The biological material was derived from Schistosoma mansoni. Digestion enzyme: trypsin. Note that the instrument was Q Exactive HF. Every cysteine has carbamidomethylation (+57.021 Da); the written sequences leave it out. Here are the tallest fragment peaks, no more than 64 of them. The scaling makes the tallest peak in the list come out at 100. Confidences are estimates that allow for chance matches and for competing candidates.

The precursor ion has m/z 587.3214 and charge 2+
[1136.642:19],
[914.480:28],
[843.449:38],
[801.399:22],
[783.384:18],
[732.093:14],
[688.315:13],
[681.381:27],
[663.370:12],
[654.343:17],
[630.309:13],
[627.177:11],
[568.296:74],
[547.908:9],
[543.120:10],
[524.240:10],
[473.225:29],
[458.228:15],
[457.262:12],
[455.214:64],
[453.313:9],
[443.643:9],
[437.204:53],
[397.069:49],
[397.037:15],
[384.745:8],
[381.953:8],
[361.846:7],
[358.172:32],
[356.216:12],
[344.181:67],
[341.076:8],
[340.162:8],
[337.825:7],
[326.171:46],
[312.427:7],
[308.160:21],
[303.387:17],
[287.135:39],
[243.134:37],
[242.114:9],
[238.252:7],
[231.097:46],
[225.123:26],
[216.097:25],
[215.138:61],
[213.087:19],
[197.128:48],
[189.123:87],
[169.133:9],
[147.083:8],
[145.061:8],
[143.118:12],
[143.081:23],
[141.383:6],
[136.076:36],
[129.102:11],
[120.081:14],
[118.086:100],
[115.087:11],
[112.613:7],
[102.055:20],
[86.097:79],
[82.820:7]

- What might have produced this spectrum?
  ELTEIISGAAAV, probability 99%

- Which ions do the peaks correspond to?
  86.097 -> immonium L/I | 102.055 -> a(1) | 115.087 -> AA-28 internal | 118.086 -> y(1) | 143.081 -> AA internal | 145.061 -> SG internal | 189.123 -> y(2) | 213.087 -> TE-18 internal | 215.138 -> a(2) | 216.097 -> SGA internal | 225.123 -> b(2)-18 | 231.097 -> TE internal | 243.134 -> b(2) | 287.135 -> SGAA internal | 326.171 -> b(3)-18 | 344.181 -> b(3) | 356.216 -> EII internal | 455.214 -> b(4)-18 | 457.262 -> LTEI internal | 473.225 -> b(4) | 568.296 -> b(5)-18 | 681.381 -> b(6)-18 | 843.449 -> b(8) | 914.480 -> b(9)

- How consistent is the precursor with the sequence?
  The calculated m/z equals 587.3217; accordingly, the error equals -0.5 ppm.

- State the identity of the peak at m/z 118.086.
  m/z: 118.086 | Ion: y(1) | Description: the last residue (V), charge 1+